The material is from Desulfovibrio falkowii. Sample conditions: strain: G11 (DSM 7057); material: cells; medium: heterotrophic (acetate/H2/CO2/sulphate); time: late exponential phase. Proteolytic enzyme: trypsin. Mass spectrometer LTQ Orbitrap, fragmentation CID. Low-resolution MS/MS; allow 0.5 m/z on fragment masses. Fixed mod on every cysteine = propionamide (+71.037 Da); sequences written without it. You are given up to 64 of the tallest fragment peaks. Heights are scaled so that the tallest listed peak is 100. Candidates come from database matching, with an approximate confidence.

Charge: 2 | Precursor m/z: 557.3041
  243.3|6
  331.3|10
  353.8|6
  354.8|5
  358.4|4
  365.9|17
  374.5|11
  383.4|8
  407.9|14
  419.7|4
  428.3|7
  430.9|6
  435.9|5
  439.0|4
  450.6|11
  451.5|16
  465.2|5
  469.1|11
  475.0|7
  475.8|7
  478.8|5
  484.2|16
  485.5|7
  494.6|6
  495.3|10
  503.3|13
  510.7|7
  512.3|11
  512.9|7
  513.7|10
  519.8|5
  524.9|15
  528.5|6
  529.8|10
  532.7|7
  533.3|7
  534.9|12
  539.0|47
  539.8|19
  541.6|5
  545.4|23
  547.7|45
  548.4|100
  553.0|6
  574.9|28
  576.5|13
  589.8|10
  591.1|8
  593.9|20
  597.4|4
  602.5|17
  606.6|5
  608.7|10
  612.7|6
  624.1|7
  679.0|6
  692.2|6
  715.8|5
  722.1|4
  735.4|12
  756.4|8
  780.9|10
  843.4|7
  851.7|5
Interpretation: QAAQIVEQAR
Chance of being right: 0.98
Could also be: n/a
Modifications: none
Molecular formula: C46H80N16O16
Error: -0.2 ppm
Explained intensity: 22%
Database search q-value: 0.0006
From protein: ATP synthase subunit b (atpF, A0ABQ0ECP7)
Residues whose order the peaks leave open: Q1-I5, Q8-R10
Interpreted peaks:
  243.3|6 a3
  331.3|10 ?
  353.8|6 ?
  354.8|5 ?
  358.4|4 ?
  365.9|17 ?
  374.5|11 y3
  383.4|8 ?
  407.9|14 ?
  419.7|4 ?
  428.3|7 ?
  430.9|6 ?
  435.9|5 ?
  439.0|4 ?
  450.6|11 ?
  451.5|16 ?
  465.2|5 ?
  469.1|11 ?
  475.0|7 ?
  475.8|7 ?
  478.8|5 ?
  484.2|16 ?
  485.5|7 ?
  494.6|6 ?
  495.3|10 b5-NH3
  503.3|13 y4
  510.7|7 ?
  512.3|11 b5
  512.9|7 ?
  513.7|10 ?
  519.8|5 ?
  524.9|15 ?
  528.5|6 ?
  529.8|10 ?
  532.7|7 ?
  533.3|7 ?
  534.9|12 ?
  539.0|47 ?
  539.8|19 ?
  541.6|5 ?
  545.4|23 ?
  547.7|45 ?
  548.4|100 parent-H2O++
  553.0|6 ?
  574.9|28 ?
  576.5|13 ?
  589.8|10 ?
  591.1|8 ?
  593.9|20 ?
  597.4|4 ?
  602.5|17 y5
  606.6|5 ?
  608.7|10 ?
  612.7|6 ?
  624.1|7 ?
  679.0|6 ?
  692.2|6 ?
  715.8|5 ?
  722.1|4 ?
  735.4|12 ?
  756.4|8 ?
  780.9|10 ?
  843.4|7 ?
  851.7|5 ?